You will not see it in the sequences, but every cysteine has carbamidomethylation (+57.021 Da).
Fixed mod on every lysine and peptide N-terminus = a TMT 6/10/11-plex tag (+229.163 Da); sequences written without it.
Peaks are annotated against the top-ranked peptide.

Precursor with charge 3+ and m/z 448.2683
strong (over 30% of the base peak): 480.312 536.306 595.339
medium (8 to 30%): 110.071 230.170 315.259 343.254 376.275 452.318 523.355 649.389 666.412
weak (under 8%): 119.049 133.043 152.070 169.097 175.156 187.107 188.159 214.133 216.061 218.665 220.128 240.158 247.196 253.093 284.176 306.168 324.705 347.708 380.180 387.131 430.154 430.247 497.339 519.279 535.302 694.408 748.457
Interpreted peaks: y_1 +K 376.275, y_2 +C 536.306, y_3 +L 649.389, y_4 +V 748.457, b_1 +I 343.254, b_2 +H 480.312, b_3 +D 595.339, b_4 +V 694.408, b_4^2 347.708, y_2-17 519.279, a_1 315.259, a_2 452.318, a_4 666.412, int HD 253.093, imm H 110.071, imm C(cam) 133.043, intact tag 230.170
Leading candidate: IHDVLCK (prob. 99%)
Mods: only the fixed ones
Precursor error: -1.0 ppm
Matched intensity: 88%
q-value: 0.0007
Protein match: Leucine-rich PPR motif-containing protein, mitochondrial (Lrpprc, Q6PB66)
Protein positions: 857-863
Neutral mass: 1341.783 Da

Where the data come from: Origin (species): Mus musculus. The sample: strain: C57BL/6J; genotype: wild type. Proteins were subjected to digestion with trypsin. What were the spectra measured on? Orbitrap Fusion Lumos.